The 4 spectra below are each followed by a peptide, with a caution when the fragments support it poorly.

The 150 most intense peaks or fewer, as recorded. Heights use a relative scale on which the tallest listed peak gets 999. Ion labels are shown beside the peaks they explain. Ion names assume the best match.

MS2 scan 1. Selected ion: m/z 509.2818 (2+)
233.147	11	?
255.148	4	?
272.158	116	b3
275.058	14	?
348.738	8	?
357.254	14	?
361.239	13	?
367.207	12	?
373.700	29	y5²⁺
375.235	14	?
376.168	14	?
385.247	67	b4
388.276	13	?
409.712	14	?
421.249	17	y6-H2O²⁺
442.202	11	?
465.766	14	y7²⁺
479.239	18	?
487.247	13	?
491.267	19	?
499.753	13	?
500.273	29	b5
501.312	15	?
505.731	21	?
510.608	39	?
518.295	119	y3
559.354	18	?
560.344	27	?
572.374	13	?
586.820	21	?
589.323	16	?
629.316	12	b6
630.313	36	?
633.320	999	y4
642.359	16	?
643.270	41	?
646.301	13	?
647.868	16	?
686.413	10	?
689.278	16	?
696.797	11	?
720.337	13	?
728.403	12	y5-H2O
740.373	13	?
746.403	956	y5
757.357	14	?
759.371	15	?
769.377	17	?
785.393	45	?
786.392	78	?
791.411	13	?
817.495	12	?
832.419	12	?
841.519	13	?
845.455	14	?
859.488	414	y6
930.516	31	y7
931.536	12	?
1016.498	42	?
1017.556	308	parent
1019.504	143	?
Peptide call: SALLDEK(+86.04)R (0.90)

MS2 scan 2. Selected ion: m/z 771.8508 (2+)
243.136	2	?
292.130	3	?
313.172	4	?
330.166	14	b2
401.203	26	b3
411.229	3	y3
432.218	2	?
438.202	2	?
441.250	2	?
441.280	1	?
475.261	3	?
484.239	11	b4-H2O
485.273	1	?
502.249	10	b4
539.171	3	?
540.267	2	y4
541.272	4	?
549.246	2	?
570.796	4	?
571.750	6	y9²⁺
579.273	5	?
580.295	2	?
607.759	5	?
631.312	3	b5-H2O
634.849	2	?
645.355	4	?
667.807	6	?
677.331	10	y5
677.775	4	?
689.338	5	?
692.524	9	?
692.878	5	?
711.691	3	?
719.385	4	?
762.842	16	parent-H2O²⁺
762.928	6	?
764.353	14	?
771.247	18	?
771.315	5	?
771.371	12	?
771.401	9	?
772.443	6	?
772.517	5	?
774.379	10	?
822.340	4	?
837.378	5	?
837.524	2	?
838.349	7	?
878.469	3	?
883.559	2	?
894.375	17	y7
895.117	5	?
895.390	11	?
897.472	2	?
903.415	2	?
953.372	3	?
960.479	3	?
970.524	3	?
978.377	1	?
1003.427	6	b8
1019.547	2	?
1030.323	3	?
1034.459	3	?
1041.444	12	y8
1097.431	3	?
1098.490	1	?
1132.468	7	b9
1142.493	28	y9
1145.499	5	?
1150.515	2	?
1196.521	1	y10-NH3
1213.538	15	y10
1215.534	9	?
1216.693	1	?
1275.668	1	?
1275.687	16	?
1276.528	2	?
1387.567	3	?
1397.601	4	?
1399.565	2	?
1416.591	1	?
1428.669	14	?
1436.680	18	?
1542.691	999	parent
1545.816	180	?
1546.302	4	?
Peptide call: DK(+86.04)ATFGC(+57.02)HETYK (0.40)

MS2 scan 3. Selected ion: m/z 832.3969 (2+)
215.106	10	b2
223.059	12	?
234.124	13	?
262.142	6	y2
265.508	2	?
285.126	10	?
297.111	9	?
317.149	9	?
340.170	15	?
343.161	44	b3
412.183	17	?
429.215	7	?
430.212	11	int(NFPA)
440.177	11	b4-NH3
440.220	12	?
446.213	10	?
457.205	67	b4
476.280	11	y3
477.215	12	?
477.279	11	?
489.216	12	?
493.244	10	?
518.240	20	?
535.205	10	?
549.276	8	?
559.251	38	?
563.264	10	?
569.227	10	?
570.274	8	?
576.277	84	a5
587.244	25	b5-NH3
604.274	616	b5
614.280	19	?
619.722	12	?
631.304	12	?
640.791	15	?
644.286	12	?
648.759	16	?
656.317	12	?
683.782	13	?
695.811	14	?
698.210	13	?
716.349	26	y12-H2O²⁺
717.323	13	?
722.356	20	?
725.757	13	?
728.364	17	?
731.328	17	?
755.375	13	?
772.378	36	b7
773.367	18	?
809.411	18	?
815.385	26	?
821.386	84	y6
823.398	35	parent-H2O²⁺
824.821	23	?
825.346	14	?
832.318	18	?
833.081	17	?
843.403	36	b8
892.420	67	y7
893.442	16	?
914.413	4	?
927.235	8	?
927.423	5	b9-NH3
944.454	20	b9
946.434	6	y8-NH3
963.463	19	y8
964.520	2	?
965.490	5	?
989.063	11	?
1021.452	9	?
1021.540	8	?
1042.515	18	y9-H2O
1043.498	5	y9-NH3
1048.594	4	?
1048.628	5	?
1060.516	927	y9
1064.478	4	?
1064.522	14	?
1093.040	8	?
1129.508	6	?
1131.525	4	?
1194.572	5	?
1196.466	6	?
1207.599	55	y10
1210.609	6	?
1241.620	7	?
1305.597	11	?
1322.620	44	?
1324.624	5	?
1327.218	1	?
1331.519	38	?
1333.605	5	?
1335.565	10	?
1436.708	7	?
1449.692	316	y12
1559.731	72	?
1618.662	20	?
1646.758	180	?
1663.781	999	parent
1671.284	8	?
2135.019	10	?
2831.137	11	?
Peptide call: DVQNFPAATDEK(+86.04)DK (0.75); or DVQNFPAATDEKDK(+86.04) (0.10)
The site of the modification is ambiguous.

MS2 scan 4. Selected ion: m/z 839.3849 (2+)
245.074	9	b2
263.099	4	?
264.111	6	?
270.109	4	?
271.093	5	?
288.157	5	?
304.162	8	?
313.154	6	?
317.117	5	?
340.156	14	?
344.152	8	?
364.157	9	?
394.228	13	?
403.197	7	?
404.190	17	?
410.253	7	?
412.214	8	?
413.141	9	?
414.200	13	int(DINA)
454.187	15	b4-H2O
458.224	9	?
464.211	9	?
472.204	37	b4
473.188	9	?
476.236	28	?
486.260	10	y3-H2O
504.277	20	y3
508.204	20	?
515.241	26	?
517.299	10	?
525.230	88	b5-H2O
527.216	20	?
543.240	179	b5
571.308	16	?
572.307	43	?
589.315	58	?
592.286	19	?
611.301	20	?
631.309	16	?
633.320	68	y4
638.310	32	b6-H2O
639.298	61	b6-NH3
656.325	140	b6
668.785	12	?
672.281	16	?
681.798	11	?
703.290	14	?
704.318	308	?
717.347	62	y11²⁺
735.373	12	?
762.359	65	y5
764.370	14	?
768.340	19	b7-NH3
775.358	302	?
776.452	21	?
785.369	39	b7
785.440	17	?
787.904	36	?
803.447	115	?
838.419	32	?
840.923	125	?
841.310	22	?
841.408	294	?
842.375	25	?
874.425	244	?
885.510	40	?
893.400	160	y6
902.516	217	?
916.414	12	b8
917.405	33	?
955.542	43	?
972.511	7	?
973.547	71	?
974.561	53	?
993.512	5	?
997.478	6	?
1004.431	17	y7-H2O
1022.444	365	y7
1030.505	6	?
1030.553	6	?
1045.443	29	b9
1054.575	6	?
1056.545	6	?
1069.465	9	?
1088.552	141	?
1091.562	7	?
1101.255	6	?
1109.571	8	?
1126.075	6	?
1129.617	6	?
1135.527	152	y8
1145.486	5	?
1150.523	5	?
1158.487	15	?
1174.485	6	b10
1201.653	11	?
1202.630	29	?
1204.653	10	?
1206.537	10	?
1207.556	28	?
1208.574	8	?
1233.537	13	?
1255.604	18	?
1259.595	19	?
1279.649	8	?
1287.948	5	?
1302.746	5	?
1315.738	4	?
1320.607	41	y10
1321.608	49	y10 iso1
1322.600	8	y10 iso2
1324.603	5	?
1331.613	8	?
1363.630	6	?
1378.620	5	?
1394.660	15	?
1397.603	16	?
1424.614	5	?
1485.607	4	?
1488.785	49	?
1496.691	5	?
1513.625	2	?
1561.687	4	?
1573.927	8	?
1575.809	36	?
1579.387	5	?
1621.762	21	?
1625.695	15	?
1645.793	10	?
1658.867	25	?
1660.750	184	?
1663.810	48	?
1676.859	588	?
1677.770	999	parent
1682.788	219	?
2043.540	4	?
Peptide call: EDINAIEMEEDK(+86.04)R (0.90)

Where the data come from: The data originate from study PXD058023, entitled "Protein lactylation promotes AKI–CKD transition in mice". The sample originates from Mus musculus. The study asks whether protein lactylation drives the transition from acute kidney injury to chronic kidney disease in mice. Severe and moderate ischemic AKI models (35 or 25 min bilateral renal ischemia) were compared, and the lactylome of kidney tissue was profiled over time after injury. Digestion: trypsin. MS/MS acquired on timsTOF Pro. Fragment m/z values are singly charged equivalents where a charge could be assigned, and as recorded otherwise.